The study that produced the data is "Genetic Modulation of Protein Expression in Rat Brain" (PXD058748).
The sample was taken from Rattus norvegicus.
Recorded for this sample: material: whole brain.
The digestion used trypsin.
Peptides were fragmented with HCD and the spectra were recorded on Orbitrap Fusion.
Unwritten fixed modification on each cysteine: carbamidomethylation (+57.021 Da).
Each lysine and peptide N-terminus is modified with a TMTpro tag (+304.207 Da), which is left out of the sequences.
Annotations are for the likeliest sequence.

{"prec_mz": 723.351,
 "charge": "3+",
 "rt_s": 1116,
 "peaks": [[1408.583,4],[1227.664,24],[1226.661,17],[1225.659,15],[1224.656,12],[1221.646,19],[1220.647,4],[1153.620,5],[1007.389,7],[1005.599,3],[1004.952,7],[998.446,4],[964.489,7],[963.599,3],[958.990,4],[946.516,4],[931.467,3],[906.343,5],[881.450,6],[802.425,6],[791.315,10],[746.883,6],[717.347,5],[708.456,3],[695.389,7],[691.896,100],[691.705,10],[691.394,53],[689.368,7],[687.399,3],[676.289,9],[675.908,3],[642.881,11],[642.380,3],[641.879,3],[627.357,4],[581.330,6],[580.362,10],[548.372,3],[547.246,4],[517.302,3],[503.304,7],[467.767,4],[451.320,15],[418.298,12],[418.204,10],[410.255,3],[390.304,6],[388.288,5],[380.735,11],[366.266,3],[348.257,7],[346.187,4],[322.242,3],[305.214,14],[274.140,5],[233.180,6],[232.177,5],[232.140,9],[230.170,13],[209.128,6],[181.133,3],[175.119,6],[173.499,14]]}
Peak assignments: 175.12 is y1+, 232.14 is y2+, 418.20 is y4+, 547.25 is y5+, 676.29 is y6+, 791.32 is y7+, 906.34 is y8+, 1007.39 is y9+, 1408.58 is y13+, 380.74 is b4++, 467.77 is b6++, 517.30 is b7++, 581.33 is b8++, 689.37 is b10++, 746.88 is b11++, 717.35 is prec-H2O+++, 305.21 is whole tag
Candidate sequences: {"RIADSSVQTDDEEGEGR": "98%"}
Modified residues: only the fixed ones; Matched intensity: 20%; Backbone bonds with an ion: 11 of 16; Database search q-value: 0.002; Source protein: Protein bassoon (Bsn, O88778); Taxon: Rattus norvegicus; Precursor neutral mass: 2167.031 Da